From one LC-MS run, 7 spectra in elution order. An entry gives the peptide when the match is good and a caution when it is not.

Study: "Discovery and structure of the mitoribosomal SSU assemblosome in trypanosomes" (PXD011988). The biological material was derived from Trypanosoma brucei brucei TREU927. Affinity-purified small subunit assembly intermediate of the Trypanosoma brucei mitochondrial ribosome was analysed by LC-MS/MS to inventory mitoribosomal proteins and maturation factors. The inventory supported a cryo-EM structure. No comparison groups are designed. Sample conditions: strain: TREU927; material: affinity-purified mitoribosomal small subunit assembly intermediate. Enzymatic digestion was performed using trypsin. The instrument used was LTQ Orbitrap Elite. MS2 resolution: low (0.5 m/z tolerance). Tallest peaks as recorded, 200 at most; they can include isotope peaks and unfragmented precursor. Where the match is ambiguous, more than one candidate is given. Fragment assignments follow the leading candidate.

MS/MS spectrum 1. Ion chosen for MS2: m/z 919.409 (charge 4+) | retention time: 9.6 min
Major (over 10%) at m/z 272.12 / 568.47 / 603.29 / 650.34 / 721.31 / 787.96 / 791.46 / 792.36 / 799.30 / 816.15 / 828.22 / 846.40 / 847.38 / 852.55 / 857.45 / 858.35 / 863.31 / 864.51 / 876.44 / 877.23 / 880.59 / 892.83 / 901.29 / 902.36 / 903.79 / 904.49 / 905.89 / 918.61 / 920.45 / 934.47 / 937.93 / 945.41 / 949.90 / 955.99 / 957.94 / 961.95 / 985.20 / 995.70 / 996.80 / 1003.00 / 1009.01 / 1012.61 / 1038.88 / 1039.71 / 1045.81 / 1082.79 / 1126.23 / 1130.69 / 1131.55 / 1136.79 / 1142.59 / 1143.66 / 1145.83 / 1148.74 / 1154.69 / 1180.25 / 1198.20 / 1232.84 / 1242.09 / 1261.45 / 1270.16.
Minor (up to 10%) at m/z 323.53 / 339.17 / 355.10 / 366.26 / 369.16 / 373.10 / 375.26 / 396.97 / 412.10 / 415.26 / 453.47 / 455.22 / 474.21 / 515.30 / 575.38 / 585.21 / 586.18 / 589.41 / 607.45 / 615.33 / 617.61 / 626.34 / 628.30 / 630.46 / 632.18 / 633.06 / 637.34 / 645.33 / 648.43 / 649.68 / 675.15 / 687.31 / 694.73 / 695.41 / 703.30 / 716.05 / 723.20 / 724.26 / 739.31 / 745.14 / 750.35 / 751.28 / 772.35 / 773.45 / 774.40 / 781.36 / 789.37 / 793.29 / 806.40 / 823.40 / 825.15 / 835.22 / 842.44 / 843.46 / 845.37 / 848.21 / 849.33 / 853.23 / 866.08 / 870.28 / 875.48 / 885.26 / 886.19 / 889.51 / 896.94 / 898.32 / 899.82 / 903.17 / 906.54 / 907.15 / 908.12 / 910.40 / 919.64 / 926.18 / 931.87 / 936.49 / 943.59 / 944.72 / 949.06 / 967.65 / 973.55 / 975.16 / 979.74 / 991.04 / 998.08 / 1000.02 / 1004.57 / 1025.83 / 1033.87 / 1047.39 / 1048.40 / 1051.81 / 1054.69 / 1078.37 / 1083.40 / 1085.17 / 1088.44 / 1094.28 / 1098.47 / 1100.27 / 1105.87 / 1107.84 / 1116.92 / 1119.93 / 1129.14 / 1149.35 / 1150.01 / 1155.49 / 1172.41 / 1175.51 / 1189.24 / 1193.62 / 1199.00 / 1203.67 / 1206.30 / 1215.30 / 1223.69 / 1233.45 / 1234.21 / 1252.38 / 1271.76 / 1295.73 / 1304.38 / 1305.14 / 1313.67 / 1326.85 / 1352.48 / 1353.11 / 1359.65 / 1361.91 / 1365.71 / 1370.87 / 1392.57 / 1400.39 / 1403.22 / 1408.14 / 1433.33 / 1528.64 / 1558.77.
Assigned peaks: 876.44 -> y8 | 1004.57 -> y9 +Q | 787.96 -> y14++ | 880.59 -> y16++ +GQ | 995.70 -> y18++ +TE | 1038.88 -> y19++ +S | 1082.79 -> y20++ +S | 1126.23 -> y21++ +S | 1154.69 -> y22++ +G | 1198.20 -> y23++ +S | 828.22 -> y24+++ +S | 1270.16 -> y25++ +G | 847.38 -> y25+++ | 937.93 -> y28+++ +ANS | 1009.01 -> y31+++ +AAA | 1051.81 -> y32+++ +Q | 1148.74 -> y34+++ +YQ | 650.34 -> b5 | 721.31 -> b6 +A | 792.36 -> b7 +A | 863.31 -> b8 +A | 934.47 -> b9 +A | 1048.40 -> b10 +N | 957.94 -> b20++ | 858.35 -> y8-H2O | 774.40 -> b7-H2O | 845.37 -> b8-H2O | 846.40 -> b8-NH3 | 1175.51 -> b12-NH3 | 799.30 -> y23+++ or b17++ | 793.29 -> b7 isotope
Suggested sequence: TEYQQAAAANSGSSGSSSTEGQGEQQQQQASGEKKE selected as M+1
Reliability: very likely
Mods: none | Theoretical neutral mass: 3672.6008 Da | From protein: Heat shock 70 kDa protein, mitochondrial, putative (Tb06.4F7.750, Q585X3)

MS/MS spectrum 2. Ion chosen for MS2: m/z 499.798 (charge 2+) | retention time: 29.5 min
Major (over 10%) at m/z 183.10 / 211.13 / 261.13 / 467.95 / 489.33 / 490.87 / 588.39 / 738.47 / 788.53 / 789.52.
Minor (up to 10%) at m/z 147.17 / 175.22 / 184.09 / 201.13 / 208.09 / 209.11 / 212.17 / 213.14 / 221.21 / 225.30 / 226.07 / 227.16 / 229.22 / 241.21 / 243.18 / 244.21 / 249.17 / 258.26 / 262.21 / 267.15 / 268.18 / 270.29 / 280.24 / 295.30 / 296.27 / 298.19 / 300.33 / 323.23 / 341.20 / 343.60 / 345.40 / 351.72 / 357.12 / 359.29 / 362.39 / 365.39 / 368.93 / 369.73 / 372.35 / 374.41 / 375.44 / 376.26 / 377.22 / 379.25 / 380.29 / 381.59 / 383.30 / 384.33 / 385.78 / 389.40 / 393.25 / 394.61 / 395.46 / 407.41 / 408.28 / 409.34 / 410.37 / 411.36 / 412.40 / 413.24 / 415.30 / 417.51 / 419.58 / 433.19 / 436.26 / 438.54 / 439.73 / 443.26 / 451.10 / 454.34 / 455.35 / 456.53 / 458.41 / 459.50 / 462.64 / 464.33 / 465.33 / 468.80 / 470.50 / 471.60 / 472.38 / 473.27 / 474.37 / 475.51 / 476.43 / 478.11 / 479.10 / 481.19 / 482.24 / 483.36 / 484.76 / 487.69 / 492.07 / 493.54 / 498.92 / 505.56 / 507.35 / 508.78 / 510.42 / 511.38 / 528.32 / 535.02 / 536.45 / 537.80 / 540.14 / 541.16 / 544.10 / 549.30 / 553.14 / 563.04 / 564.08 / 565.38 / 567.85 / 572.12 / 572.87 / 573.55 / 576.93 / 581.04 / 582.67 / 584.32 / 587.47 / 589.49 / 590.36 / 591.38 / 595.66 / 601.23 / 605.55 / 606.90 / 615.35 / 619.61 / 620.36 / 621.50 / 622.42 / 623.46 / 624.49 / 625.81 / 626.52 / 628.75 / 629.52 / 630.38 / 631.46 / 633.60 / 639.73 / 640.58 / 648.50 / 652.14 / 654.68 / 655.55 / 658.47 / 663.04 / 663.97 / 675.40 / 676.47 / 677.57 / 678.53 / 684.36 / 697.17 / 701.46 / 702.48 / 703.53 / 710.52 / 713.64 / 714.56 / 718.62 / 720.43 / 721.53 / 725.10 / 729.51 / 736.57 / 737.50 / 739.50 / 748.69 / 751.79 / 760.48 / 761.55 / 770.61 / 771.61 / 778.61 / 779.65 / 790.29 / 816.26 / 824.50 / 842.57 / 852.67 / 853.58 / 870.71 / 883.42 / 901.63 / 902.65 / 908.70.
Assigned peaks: 261.13 -> y2 +NK | 376.26 -> y3 +D | 489.33 -> y4 +L | 588.39 -> y5 +V | 701.46 -> y6 +L | 788.53 -> y7 +S | 901.63 -> y8 +L | 211.13 -> b2 +PL | 298.19 -> b3 +S | 411.36 -> b4 +L | 510.42 -> b5 +V | 623.46 -> b6 +L | 738.47 -> b7 +D | 244.21 -> y2-NH3 | 280.24 -> b3-H2O | 393.25 -> b4-H2O | 720.43 -> b7-H2O | 183.10 -> a2 | 383.30 -> a4 | 490.87 -> p-H2O++ | 377.22 -> y3 isotope | 412.40 -> b4 isotope | 511.38 -> b5 isotope | 589.49 -> y5 isotope | 624.49 -> b6 isotope | 721.53 -> b7-H2O isotope | 739.50 -> b7 isotope | 789.52 -> y7 isotope | 902.65 -> y8 isotope
Suggested sequence: PLSLVLDNK
Reliability: near certain
Mods: none | Theoretical neutral mass: 997.5808 Da | From protein: Ribosomal protein S9 (Tb08.28F14.630, Q57W62)

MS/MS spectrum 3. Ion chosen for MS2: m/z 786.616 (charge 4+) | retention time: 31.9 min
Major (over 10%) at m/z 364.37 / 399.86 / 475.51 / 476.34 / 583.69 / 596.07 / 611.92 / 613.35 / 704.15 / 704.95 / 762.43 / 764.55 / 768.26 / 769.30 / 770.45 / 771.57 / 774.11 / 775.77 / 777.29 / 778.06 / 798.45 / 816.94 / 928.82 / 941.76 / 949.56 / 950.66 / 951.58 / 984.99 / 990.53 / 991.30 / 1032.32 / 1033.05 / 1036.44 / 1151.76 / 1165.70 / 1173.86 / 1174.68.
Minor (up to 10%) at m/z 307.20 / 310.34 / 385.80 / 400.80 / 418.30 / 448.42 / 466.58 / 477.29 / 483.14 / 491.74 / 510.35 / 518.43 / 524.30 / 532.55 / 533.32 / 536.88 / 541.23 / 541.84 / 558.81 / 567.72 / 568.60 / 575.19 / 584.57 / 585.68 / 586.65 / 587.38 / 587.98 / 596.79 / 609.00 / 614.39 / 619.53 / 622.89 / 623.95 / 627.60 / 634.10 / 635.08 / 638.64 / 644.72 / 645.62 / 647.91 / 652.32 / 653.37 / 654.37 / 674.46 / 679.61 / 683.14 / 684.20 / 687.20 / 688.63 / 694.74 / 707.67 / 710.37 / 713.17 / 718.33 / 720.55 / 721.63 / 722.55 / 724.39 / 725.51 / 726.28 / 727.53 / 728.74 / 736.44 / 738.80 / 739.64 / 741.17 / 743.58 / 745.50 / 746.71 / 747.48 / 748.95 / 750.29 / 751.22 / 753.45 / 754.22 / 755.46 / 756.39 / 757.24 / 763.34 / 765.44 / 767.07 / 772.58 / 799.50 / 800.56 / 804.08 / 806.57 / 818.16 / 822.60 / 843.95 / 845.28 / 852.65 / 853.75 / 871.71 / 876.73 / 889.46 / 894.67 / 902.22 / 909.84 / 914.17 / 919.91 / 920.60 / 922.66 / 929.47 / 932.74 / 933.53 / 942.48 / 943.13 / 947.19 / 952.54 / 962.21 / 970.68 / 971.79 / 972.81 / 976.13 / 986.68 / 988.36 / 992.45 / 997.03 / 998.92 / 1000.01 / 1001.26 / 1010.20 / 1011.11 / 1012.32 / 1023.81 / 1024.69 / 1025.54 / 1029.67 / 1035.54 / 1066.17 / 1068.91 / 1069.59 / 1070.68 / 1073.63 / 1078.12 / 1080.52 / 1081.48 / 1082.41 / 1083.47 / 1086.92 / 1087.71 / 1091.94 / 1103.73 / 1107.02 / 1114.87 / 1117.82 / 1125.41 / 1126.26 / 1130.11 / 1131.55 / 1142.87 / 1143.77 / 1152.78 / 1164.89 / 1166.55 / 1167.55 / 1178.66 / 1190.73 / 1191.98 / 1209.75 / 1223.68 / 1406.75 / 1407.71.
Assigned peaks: nothing assigned
Suggested sequence: unidentified

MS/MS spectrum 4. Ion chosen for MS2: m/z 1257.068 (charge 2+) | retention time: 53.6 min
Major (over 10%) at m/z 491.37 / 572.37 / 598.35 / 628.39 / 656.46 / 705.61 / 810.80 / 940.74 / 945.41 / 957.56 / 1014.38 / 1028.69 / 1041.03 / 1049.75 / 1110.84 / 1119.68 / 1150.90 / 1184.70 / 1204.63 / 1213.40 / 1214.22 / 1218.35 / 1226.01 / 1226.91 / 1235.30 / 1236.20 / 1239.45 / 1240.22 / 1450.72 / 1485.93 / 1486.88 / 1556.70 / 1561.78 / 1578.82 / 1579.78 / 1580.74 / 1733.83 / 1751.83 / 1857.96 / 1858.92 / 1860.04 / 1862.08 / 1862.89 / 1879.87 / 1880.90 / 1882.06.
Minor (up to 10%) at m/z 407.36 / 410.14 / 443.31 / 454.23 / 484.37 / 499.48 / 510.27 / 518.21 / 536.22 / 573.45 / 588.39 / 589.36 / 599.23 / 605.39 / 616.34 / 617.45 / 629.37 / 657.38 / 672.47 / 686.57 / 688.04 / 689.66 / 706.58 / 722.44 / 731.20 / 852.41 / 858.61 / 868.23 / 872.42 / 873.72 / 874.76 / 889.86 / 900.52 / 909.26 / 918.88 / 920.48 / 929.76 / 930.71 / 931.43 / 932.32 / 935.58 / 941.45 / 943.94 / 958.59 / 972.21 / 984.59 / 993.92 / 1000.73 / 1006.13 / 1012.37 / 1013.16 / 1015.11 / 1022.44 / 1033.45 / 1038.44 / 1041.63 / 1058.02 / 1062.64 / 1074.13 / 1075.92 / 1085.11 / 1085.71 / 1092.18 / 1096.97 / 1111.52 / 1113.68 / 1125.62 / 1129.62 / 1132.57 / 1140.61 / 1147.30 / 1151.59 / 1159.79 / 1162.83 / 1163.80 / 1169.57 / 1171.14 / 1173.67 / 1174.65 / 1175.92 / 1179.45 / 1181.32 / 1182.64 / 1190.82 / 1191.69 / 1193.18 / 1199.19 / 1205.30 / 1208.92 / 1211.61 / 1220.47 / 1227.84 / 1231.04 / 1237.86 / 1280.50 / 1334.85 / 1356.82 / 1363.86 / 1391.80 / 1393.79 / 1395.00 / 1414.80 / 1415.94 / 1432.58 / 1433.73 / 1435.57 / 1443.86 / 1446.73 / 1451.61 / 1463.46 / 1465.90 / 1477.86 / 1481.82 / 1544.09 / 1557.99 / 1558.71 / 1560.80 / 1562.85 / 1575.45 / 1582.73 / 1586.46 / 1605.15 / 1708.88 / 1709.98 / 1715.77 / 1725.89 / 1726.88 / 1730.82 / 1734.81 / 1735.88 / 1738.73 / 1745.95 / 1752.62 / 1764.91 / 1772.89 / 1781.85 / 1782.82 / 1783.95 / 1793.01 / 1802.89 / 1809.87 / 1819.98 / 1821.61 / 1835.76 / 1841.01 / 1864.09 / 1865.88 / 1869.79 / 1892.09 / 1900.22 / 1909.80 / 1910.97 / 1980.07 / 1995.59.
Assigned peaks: 491.37 -> y5 | 705.61 -> y7 +TL | 1028.69 -> y9 +C[Carbamidomethyl]Y | 1179.45 -> y10 +E[Cation:Na] | 1481.82 -> y13 +SNT | 1578.82 -> y14 +P | 1725.89 -> y15 +F | 1782.82 -> y16 +G | 1879.87 -> y17 +P | 940.74 -> y17++ | 1014.38 -> y18++ +F | 1049.75 -> y19++ +A | 1150.90 -> y21++ +TT | 935.58 -> b9 | 1119.68 -> b11 +PS | 1334.85 -> b13 +NT | 1485.93 -> b14 +E[Cation:Na] | 1909.80 -> b17 +C[Carbamidomethyl]YT | 1560.80 -> y14-H2O | 1561.78 -> y14-NH3 | 1764.91 -> y16-H2O | 1862.89 -> y17-NH3 | 616.34 -> b6-H2O | 617.45 -> b6-NH3 | 706.58 -> y7 isotope | 1562.85 -> y14-NH3 isotope | 1579.78 -> y14 isotope | 1783.95 -> y16 isotope | 1880.90 -> y17 isotope | 1910.97 -> b17 isotope
Suggested sequence: VNTTAFPGFPSNTEC[Carbamidomethyl]YTLGASEK with a sodium ion in place of a proton (+21.982 Da); the site is not settled
Reliability: very likely
From protein: RESC1/2 CYTH-like domain-containing protein (Tb07.22O10.680, Q57XL7)

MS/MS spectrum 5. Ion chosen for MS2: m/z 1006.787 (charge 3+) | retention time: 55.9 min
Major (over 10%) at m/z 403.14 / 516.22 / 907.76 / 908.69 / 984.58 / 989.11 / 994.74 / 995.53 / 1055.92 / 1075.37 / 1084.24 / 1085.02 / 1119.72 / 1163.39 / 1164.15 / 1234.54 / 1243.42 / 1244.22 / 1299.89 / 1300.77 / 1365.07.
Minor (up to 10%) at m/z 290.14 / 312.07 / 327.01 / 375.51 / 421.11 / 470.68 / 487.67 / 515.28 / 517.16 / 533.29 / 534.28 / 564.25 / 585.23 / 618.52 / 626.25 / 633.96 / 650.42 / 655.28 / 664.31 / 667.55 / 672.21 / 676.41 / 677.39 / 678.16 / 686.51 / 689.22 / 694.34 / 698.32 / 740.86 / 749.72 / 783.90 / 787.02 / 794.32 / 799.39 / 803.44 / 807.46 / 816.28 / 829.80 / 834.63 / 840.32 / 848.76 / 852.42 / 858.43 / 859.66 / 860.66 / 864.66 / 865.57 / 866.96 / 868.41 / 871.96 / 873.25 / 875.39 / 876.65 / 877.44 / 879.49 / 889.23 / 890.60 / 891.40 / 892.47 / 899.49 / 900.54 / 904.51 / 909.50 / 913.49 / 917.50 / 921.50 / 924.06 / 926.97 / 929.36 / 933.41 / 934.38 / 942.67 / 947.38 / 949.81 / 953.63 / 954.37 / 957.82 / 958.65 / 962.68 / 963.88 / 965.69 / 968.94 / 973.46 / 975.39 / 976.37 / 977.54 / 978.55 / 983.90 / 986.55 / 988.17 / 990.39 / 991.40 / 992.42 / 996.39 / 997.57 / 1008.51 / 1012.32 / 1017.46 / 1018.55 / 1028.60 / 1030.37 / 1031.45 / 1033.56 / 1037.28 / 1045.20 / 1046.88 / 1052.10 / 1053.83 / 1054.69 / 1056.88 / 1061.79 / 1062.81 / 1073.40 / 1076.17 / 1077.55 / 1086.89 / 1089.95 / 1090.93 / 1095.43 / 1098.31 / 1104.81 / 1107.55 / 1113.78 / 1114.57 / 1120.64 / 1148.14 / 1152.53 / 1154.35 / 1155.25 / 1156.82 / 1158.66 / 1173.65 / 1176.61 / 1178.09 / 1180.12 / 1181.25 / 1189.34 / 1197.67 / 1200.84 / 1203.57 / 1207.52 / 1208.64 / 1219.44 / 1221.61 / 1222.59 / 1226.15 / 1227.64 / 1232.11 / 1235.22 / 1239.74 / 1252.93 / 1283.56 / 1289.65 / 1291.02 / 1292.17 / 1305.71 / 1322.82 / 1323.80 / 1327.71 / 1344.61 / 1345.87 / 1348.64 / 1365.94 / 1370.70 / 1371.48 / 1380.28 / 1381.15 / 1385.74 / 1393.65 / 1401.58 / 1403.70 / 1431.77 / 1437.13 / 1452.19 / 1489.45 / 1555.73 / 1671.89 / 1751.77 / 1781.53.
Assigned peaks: 375.51 -> y3 +DLK | 907.76 -> y8 | 994.74 -> y9 +S | 1107.55 -> y10 +L | 1055.92 -> y20++ | 1084.24 -> y21++ +G | 1119.72 -> y22++ +A | 1163.39 -> y23++ +S | 1243.42 -> y24++ +C[Carbamidomethyl] | 1299.89 -> y25++ +L | 852.42 -> b7 | 1380.28 -> b26++ | 1075.37 -> y21-H2O++ | 1234.54 -> y24-H2O++
Suggested sequence: EC[Carbamidomethyl]MLC[Carbamidomethyl]SAGVPVGVENATNLSNETTSDLK, carrying a sodium ion in place of a proton (+21.982 Da) at an undetermined site
Reliability: very likely
From protein: RanBP2-type domain-containing protein (36E18.35, Q586P0)

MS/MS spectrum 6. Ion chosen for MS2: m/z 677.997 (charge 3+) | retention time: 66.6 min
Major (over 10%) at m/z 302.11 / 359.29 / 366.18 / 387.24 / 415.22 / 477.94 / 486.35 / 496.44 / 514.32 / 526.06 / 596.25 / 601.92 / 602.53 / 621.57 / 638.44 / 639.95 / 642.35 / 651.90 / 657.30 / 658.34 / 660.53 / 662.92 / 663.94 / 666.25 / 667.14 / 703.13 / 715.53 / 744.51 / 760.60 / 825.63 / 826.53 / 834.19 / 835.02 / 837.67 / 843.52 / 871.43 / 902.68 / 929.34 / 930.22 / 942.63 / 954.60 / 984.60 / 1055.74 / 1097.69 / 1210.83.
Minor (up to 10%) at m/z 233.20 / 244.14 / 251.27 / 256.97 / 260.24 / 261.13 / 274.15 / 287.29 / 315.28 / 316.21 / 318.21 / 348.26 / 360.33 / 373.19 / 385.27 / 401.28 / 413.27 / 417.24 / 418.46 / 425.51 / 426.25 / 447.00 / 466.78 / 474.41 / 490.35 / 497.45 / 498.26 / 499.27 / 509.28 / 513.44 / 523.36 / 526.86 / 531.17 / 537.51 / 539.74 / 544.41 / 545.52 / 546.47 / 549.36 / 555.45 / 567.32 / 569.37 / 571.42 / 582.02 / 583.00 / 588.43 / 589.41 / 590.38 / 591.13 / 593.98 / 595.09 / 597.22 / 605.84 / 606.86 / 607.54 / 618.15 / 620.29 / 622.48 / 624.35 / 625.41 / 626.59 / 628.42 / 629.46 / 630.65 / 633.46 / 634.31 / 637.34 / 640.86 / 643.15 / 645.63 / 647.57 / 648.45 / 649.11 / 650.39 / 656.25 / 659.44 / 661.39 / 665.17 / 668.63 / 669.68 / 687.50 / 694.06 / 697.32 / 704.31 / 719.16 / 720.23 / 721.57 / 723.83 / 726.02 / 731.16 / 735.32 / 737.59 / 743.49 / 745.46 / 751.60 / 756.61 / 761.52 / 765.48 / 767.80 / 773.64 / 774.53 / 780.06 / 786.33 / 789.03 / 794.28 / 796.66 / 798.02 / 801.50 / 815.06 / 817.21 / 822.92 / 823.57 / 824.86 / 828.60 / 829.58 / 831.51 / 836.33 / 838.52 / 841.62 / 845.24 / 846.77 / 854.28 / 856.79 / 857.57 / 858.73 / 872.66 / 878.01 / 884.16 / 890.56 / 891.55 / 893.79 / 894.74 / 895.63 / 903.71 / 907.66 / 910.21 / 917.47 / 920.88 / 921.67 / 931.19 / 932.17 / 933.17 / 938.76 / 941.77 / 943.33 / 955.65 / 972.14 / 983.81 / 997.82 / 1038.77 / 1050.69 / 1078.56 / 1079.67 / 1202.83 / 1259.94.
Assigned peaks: nothing assigned
Suggested sequence: no reliable match

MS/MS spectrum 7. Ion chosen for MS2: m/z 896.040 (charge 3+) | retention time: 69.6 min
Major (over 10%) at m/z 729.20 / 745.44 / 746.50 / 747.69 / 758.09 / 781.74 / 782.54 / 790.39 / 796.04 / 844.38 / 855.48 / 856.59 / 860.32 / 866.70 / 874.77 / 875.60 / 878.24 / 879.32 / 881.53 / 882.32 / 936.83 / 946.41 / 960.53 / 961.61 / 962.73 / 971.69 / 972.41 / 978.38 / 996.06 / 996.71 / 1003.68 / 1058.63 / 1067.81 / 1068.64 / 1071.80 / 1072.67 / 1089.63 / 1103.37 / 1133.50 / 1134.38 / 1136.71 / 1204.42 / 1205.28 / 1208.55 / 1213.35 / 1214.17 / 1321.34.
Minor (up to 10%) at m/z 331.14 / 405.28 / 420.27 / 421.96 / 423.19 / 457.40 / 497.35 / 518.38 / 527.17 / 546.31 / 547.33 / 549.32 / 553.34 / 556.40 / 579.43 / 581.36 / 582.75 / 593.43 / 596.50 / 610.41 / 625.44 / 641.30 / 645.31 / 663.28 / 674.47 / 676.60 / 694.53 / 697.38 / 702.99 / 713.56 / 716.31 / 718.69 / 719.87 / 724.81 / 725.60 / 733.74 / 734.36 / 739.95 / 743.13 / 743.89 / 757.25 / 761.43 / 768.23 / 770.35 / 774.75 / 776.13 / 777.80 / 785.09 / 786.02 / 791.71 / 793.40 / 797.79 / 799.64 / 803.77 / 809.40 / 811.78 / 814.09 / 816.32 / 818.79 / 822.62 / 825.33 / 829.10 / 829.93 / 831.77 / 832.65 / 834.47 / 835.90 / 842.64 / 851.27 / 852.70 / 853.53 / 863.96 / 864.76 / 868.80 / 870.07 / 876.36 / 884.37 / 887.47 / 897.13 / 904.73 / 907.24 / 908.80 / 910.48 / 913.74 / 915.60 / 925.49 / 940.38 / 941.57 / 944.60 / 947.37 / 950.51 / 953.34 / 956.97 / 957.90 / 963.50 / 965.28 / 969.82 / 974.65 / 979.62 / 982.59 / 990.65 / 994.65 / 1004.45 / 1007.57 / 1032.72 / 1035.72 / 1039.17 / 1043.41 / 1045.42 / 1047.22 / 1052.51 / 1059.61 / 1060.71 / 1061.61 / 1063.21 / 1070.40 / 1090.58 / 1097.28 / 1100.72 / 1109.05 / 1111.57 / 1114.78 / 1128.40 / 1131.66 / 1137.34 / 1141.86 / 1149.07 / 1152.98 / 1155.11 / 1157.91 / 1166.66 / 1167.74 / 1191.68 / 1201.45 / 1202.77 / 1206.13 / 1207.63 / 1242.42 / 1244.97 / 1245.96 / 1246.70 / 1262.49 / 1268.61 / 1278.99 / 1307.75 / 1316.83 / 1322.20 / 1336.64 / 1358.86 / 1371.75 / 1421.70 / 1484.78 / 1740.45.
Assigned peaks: nothing assigned
Suggested sequence: not identified